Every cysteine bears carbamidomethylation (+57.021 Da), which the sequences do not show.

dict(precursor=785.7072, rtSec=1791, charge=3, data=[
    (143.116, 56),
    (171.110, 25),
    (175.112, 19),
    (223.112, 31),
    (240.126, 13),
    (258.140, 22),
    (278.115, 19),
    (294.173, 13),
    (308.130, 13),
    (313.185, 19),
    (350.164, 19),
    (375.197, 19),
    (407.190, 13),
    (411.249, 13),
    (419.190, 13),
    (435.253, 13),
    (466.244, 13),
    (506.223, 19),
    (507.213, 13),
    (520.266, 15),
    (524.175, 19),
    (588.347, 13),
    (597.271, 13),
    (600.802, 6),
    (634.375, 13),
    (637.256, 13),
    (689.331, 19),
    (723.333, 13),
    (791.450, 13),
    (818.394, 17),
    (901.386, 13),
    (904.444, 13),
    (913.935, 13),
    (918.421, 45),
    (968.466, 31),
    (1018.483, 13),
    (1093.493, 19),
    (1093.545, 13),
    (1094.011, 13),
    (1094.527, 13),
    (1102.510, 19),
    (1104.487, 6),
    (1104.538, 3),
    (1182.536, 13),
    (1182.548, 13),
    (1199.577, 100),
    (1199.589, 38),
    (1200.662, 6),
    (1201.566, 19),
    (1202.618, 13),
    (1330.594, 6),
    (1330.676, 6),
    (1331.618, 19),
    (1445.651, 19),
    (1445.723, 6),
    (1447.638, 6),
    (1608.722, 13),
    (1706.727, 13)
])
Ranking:
1) GISYVINYDMPGNIEDYVHR (high, 99%)
Chemical formula: C105H155N27O33S; Monoisotopic mass: 2354.1001 Da; Cleavages seen: 12 of 19; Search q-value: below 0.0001
Peaks accounted for: y10 = 1199.577 | a2 = 143.116 | y15 2+ = 918.421 | b2 = 171.110 | b3 = 258.140 | internal NY = 278.115 | internal INYD = 506.223 | y5 = 689.331 | y9 = 1102.510 | y12 = 1445.651 | y6 = 818.394 | b5 = 520.266 | y3 = 411.249 | y7 2+ = 466.244 | y12 2+ = 723.333 | y10-NH3 = 1182.548 | y13 = 1608.722 | y11 = 1330.594

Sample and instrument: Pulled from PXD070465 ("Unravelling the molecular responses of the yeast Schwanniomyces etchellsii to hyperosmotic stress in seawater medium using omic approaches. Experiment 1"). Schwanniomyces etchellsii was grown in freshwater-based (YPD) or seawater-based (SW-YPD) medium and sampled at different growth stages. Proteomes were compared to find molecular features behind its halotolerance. Experimental condition: organism: Schwanniomyces etchellsii; strain: CECT 11406; material: yeast cells. Enzyme used for proteolysis: trypsin. Acquired on TripleTOF 6600+.